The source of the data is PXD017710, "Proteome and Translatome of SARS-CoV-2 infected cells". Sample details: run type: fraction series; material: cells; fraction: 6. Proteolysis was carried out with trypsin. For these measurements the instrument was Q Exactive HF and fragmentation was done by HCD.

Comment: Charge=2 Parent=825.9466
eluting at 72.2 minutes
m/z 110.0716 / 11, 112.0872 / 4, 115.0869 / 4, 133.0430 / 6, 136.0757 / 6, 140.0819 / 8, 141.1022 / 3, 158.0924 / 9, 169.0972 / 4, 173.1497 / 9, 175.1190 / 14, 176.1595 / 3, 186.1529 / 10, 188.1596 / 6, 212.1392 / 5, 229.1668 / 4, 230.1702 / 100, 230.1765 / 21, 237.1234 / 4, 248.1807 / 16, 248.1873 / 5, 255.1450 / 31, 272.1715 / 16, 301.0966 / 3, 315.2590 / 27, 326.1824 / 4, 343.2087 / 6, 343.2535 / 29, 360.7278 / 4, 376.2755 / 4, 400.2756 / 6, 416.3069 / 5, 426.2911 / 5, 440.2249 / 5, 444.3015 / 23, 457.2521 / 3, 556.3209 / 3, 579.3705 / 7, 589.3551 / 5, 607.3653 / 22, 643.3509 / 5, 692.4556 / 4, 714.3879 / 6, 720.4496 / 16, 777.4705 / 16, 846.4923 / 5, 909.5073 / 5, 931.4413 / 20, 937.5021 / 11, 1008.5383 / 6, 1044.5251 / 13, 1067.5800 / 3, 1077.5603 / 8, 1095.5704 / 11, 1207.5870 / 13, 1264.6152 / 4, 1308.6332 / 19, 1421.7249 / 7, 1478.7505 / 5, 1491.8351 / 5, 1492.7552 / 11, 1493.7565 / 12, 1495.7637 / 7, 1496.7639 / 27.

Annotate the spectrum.
- cleaved tag, 230.17
- y2-NH3, 255.15
- b1, 343.25
- a1, 315.26
- b2, 444.30
- b3, 607.37
- y9, 931.44
- y12, 1308.63
- b5, 777.47
- y2, 272.17
- b4, 720.45
- y1, 175.12
- y10, 1044.53
- y11, 1207.59
- b6, 937.50
- b8, 1095.57
- y1-NH3, 158.09
- b8-H2O, 1077.56
- a3, 579.37
- b7, 1008.54
- y3, 343.21
- imm Y, 136.08
- imm C(cam), 133.04
- y7, 714.39
- y4-NH3, 440.22
- a6, 909.51
- b3-H2O, 589.36
- a2, 416.31
- b2-H2O, 426.29
- y6, 643.35
- a4, 692.46
- imm R-NH3, 112.09
- int. AP, 169.10
- y3-NH3, 326.18
- int. AP-CO, 141.10
- y4, 457.25
- y5, 556.32
- a8, 1067.58

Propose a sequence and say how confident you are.
1. [+229.1629]-LTYLGC[+57.0215]ASVNAPR | 99%

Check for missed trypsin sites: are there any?
No missed cleavages.